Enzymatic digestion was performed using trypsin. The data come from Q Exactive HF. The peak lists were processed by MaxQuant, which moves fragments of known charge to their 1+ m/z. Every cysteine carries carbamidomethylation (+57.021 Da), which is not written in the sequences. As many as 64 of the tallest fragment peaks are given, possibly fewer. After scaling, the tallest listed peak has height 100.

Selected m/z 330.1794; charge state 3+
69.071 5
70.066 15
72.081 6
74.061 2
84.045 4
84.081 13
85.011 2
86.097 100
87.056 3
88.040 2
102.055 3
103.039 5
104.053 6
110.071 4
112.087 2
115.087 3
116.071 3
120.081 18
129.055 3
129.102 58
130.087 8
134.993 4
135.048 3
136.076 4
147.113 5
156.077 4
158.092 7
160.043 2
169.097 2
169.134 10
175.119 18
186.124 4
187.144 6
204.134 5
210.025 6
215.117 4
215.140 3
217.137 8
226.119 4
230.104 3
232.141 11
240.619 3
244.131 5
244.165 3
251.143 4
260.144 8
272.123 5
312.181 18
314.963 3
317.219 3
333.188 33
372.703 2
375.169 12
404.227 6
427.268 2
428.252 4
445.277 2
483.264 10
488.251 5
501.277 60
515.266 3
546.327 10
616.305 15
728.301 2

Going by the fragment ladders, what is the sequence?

The precursor sits at m/z 330.1794 with charge 3+, so the neutral mass is 987.516 Da.

Reading the y ions from the C-terminus, with water plus a proton (19.018) as the start:
y1 175.119: +156.101 = R
y2 232.141: +57.022 = G
y3 333.188: +101.047 = T
y4 404.227: +71.039 = A
y5 501.277: +97.050 = P
y6 616.305: +115.028 = D
Subtract the last y ion from the whole peptide (MH+): 372.22 = a stretch of undetermined residues

What the steps support is [372.22 Da]DPATGR; they leave the rest open.

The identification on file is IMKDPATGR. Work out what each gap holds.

IMK weighs 372.220, for the gap of 372.22.
Total: 987.517 Da calculated, 987.516 Da from the precursor.

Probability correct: 99%
Peak assignments: 86.097 [imm(L/I)]; 501.277 [y5]; 333.188 [y3]; 175.119 [y1]; 70.066 [imm(P)]; 616.305 [y6]; 84.081 [imm(K-NH3)]; 375.169 [int MKD]; 232.141 [y2]; 483.264 [y5-H2O]; 260.144 [int MK]; 217.137 [a2]; 158.092 [y1-NH3]; 104.053 [imm(M)]; 404.227 [y4]; 488.251 [b4]; 244.131 [int KD]; 215.117 [y2-NH3]; 251.143 [y5++]; 169.097 [int PA]; 372.703 [y7++]; 88.040 [imm(D)]; 74.061 [imm(T)]; 112.087 [imm(R-NH3)]